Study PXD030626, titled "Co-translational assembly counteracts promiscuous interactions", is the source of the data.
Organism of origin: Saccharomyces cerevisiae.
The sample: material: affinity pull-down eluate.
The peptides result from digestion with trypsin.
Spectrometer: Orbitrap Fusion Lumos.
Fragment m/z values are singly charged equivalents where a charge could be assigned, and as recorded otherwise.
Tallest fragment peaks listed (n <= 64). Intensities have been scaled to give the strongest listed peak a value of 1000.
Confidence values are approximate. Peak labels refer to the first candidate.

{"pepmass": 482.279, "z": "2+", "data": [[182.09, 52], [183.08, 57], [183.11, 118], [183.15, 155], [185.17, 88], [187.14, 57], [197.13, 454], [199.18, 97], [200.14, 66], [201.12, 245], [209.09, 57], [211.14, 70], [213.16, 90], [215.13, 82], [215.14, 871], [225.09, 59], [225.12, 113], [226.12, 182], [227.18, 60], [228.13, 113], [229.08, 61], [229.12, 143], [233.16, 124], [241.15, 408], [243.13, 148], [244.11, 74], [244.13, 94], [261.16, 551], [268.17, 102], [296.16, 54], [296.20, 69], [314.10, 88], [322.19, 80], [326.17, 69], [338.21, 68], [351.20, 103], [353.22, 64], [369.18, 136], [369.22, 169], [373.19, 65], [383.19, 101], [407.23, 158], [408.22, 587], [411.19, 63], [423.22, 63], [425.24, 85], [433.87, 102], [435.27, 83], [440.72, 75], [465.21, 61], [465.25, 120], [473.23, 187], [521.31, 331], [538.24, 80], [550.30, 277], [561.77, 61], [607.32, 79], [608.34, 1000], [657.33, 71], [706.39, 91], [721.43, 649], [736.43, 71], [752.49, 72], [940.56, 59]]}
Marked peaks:
- y5, 608.34
- a2, 215.14
- y6, 721.43
- y3, 408.22
- y2, 261.16
- y4, 521.31
- LS internal, 201.12
- b2, 243.13
- LS-H2O internal, 183.11
- b2-H2O, 225.12
- IL-CO internal, 199.18
- y2-NH3, 244.13
- b4-H2O, 425.24
- b3-H2O, 338.21
- IL internal, 227.18
- y5-NH3²⁺, 296.16
Plausible peptides:
1. EILSLFNK [firm, 99%]
Monoisotopic mass: 962.5437 Da; Explained intensity: 49%; Backbone bonds with an ion: 5 of 7; Species: Saccharomyces cerevisiae; Precursor neutral mass: 962.543 Da; Order taken from the database: E1-I2, N7-K8